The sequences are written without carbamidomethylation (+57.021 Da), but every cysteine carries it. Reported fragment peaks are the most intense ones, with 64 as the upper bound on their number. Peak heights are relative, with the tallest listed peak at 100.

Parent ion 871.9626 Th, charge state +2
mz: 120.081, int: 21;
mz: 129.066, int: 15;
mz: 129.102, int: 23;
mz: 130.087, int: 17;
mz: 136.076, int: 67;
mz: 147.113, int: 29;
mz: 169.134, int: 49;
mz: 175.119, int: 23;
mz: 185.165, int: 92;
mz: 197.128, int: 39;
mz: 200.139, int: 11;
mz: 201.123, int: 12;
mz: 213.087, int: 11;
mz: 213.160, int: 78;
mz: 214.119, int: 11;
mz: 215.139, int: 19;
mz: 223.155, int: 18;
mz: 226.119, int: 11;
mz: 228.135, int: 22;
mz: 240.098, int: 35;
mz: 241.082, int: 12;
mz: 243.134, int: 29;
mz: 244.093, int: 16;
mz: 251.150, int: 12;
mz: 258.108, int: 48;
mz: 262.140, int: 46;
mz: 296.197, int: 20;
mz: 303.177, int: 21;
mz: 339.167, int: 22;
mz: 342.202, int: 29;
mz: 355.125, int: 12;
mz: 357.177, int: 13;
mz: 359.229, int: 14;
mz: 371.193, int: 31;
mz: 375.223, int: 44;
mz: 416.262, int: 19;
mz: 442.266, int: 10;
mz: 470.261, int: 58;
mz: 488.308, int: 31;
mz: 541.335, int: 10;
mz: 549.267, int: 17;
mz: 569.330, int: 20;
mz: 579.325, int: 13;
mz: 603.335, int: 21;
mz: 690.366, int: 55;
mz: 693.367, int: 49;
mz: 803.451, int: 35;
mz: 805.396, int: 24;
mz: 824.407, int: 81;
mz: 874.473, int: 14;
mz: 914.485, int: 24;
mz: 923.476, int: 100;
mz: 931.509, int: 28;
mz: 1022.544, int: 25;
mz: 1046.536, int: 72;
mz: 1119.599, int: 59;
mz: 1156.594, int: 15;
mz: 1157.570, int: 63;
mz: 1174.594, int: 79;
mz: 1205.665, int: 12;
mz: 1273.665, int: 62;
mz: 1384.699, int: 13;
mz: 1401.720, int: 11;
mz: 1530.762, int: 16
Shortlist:
#1 VLEQVQDQLSDILDK (prob. 99%)
Chemical formula: C75H127N19O28; Precursor error: +0.5 ppm; Matched intensity: 62%; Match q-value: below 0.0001; Organism: Dicentrarchus labrax; Precursor neutral mass: 1741.911 Da; Order not fixed by the main ion series: V1-L2
Assigned peaks: 129.102 (y1-H2O) | 130.087 (y1-NH3) | 147.113 (y1) | 185.165 (a2) | 200.139 (int QV-CO) | 201.123 (int LS) | 213.160 (b2) | 215.139 (int LE-CO) | 228.135 (int QV) | 240.098 (int EQ-H2O) | 243.134 (int LE) | 244.093 (int QD) | 258.108 (int EQ) | 262.140 (y2) | 339.167 (int EQV-H2O) | 342.202 (b3) | 357.177 (int EQV) | 371.193 (int LEQ) | 375.223 (y3) | 442.266 (a4) | 470.261 (b4) | 488.308 (y4) | 541.335 (a5) | 569.330 (b5) | 603.335 (y5) | 690.366 (y6) | 803.451 (y7) | 914.485 (y8-NH3) | 931.509 (y8) | 1046.536 (y9) | 1156.594 (y10-H2O) | 1157.570 (y10-NH3) | 1174.594 (y10) | 1273.665 (y11) | 1384.699 (y12-NH3) | 1401.720 (y12) | 1530.762 (y13)

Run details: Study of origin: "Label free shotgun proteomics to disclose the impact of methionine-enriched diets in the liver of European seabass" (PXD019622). The material is from Dicentrarchus labrax. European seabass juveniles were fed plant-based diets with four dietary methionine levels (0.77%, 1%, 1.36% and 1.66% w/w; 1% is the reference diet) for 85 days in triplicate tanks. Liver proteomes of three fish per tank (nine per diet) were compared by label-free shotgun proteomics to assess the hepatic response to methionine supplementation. Liver protein extracted in urea/thiourea/CHAPS, 2-D cleanup, SP3 preparation, Trypsin/LysC digestion; nanoLC on 50 cm C18 EASY-Spray column coupled to Q Exactive, positive DDA top-10 HCD; TOP3 precursor-intensity label-free quantification. Conditions of this sample: material: liver; time: 85 days of feeding. Protein cleavage by trypsin. Instrument = Q Exactive.